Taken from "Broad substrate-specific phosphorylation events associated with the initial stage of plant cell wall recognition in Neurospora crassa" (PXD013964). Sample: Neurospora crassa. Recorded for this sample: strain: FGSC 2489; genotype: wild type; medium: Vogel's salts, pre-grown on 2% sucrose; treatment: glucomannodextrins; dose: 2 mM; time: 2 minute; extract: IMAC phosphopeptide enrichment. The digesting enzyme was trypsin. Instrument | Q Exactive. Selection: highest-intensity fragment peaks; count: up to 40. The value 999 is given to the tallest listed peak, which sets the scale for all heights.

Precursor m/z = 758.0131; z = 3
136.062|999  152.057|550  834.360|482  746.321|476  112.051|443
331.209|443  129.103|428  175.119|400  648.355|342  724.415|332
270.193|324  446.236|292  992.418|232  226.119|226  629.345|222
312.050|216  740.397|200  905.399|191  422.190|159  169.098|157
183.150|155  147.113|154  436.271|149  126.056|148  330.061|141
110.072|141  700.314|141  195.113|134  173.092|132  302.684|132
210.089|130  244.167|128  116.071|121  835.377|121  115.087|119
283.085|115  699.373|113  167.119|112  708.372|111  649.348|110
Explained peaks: y1 (175.119) | y3 (331.209) | y4 (446.236) | y8 (834.360) | y9 (905.399) | y10 (992.418) | b2 (270.193) | b6 (746.321) | b7^2+ (422.190) | b4-H3PO4 (436.271)
Candidate: RIPS[+79.9663]PDPPPATASAGESDDGVR
Probability correct: 99%
PTMs: phosphorylation on S4
Calculated monoisotopic mass: 2271.0169 Da
Bonds covered: 9 of 21
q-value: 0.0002
Measured neutral mass: 2271.017 Da
Residues whose order the peaks leave open: R1-I2, P3-D6, P8-A12, G15-D18, G20-V21